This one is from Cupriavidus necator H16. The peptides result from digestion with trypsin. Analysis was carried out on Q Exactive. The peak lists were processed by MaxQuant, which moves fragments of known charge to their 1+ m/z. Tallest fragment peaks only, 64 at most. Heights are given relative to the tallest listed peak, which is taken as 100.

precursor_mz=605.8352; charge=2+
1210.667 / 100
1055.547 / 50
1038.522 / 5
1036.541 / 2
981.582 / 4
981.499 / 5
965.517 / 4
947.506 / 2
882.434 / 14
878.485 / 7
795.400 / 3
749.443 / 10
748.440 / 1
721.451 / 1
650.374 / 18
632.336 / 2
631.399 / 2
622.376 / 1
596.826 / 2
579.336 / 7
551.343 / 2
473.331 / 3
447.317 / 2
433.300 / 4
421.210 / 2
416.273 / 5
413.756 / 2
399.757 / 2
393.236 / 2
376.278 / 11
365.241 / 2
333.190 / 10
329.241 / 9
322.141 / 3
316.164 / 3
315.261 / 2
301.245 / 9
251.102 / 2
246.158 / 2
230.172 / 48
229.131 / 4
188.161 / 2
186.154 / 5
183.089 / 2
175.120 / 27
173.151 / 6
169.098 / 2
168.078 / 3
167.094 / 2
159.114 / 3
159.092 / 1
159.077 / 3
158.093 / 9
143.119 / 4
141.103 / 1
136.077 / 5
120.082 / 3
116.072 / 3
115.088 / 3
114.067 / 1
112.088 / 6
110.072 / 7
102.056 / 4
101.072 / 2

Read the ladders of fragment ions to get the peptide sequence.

A neutral mass of 1209.656 Da follows from the precursor at m/z 605.8352 with charge 2+.

y series, C-terminal residue first, counted from water plus a proton (19.018):
y1 175.120: +156.102 = R
y2 246.158: +71.038 = A
y3 333.190: +87.032 = S
y ion 632.336: +299.146 = tentatively L/I + W, order unknown
y ion 795.400: +163.064 = Y
y ion 882.434: +87.034 = S
Beyond the last y ion, up to the whole peptide (MH+): 328.23 = V with the terminal +229.16

The b series is read from the N-terminus and starts from a proton (1.007):
b1 329.241: +328.234 = V with the terminal +229.16
b2 416.273: +87.032 = S
b3 579.336: +163.063 = Y
b4 650.374: +71.038 = A
b5 749.443: +99.069 = V
b6 878.485: +129.042 = E
b7 965.517: +87.032 = S
(MH+ - H2O) less the final b ion: 227.14 = tentatively A + R, or L/I + N, or Q + V, order unknown

The peptide in the match is [TMT6plex]-VSYAVESAR, at 1209.656 Da by calculation.

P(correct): 0.99
Fragment ions: prec at 1210.667, tag ion at 230.172, y1 at 175.120, b4 at 650.374, y8 at 882.434, y3 at 333.190, b5 at 749.443, y1-17 at 158.093, a1 at 301.245, b1 at 329.241, b6 at 878.485, b3 at 579.336, immonium R-17 at 112.088, b2 at 416.273, immonium Y at 136.077, immonium E at 102.056, b7 at 965.517, y2-17 at 229.131, internal SYA at 322.141, y3-17 at 316.164, y7 at 795.400, y2 at 246.158, y6 at 632.336, internal SYAV at 421.210, a3 at 551.343, b7-18 at 947.506, prec-18^2 at 596.826, a5 at 721.451, a4 at 622.376